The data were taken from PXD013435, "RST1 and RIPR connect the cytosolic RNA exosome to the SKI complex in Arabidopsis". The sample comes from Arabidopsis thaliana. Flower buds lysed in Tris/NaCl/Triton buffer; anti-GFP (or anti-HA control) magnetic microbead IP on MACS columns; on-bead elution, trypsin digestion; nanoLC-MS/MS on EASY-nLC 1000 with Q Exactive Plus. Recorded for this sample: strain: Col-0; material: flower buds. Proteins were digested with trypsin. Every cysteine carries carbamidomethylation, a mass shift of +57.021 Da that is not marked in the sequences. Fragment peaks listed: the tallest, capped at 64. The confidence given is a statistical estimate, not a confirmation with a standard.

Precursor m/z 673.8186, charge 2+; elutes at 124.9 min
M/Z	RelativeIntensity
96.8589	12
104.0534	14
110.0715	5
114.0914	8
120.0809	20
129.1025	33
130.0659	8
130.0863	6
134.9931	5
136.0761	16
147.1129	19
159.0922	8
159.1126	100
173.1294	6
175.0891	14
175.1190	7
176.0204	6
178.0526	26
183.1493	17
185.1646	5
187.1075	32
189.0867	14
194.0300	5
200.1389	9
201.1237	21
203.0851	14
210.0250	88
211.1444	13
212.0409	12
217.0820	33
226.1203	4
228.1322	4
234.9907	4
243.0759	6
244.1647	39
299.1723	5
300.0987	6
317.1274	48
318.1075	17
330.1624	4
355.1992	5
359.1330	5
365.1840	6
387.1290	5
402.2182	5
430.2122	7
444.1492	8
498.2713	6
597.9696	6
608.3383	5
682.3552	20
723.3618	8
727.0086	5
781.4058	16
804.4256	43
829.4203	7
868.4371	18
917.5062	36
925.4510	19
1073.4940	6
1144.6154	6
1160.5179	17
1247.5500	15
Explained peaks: y1 +K (147.1129) | y3 +SM (365.1840) | y6 +GLF (682.3552) | y7 +F (829.4203) | y9 +DE (1073.4940) | y10 +S (1160.5179) | y11 +S (1247.5500) | b2 +VS (187.1075) | y1-H2O (129.1025) | y1-NH3 (130.0863) | a2 (159.1126) | imm(M) (104.0534) | imm(F) (120.0809)
Sequence: VSSDEFGLFSMK 99%
Mods: none | Molecular formula: C60H91N13O20S | Calculated mass: 1345.6224 Da | Share of listed intensity explained: 30% | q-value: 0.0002 | Observed mass: 1345.623 Da | Order not shown by the fragments: D4-E5, G7-F9, S10-M11
Probably co-isolated: MANLIGFNLEPK/2 at m/z 673.86, with b2 (203.0851) | y2 (244.1647) | b3 (317.1274) | b4 (430.2122) | y7 (804.4256) | y8 (917.5062)